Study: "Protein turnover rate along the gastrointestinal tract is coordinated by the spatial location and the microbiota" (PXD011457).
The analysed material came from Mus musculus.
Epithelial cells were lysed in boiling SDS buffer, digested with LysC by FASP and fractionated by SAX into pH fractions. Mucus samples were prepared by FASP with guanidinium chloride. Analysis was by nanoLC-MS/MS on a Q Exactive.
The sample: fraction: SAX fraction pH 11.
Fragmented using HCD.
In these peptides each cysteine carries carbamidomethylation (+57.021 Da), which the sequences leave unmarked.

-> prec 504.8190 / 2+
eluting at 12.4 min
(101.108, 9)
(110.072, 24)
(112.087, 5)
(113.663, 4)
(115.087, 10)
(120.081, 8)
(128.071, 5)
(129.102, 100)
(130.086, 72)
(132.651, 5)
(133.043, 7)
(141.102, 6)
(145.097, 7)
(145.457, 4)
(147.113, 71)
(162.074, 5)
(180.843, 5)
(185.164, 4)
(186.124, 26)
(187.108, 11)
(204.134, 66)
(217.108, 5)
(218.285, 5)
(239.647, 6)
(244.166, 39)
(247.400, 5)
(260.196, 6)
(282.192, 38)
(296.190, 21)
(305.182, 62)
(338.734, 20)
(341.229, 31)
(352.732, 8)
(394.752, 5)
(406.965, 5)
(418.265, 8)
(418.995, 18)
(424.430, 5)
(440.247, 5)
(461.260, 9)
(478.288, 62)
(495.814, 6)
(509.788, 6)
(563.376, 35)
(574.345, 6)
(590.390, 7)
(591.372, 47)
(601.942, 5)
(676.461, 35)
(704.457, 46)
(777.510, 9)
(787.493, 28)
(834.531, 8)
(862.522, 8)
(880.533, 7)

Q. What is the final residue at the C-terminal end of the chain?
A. Lysine (K).

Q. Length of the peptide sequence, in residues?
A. It contains 9 residues.

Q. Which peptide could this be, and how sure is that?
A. LARHILTGK (confidence 99%)

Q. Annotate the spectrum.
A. 147.113 y1 +K | 204.134 y2 +G | 305.182 y3 +T | 418.265 y4 +L | 341.229 b3 +LAR | 478.288 b4 +H | 239.647 b4^2 | 591.372 b5 +I | 296.190 b5^2 | 704.457 b6 +L | 352.732 b6^2 | 862.522 b8 +TG | 129.102 y1-18 | 130.086 y1-17 | 186.124 y2-18 | 187.108 y2-17 | 461.260 b4-17 | 574.345 b5-17 | 787.493 b7-18 | 563.376 a5 | 676.461 a6 | 834.531 a8 | 495.814 p-18^2 | 101.108 immonium K | 110.072 immonium H | 112.087 immonium R-17